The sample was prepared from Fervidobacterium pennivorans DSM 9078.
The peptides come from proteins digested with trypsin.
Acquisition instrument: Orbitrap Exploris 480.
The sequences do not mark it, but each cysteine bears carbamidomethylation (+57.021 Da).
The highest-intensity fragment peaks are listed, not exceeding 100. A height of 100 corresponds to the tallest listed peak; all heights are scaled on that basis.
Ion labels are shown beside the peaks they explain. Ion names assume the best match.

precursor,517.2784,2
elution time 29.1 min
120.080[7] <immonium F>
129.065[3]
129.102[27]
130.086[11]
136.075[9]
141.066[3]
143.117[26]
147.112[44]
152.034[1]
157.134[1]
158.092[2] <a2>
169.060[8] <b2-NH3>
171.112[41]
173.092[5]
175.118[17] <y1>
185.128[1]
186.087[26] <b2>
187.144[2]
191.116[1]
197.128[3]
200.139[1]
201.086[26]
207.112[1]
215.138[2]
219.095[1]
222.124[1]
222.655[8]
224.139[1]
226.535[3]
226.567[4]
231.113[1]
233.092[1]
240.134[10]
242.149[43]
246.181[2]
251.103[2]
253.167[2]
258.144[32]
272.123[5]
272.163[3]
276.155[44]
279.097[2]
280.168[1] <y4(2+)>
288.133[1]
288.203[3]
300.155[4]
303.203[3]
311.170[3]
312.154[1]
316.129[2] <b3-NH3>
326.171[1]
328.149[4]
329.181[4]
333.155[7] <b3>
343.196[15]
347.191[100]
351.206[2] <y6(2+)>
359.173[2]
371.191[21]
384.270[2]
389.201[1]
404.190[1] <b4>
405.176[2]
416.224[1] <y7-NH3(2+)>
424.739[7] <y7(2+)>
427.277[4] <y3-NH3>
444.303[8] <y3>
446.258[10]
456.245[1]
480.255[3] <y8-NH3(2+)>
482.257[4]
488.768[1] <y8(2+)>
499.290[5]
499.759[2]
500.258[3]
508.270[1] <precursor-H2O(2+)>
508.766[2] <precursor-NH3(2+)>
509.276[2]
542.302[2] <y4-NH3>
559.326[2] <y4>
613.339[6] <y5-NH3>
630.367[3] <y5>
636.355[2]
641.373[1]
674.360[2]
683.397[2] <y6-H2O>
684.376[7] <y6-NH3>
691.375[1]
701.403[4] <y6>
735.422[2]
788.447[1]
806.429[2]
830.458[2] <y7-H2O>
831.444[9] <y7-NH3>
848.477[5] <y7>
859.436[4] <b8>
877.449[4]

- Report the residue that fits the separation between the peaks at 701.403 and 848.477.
  Observed 147.074, residue mass 147.068, matched to phenylalanine (F).

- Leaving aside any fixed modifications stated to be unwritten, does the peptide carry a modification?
  Negative.

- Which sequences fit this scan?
  GQFAADIRR, probability 0.98

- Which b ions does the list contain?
  b2, b3, b4 and b8.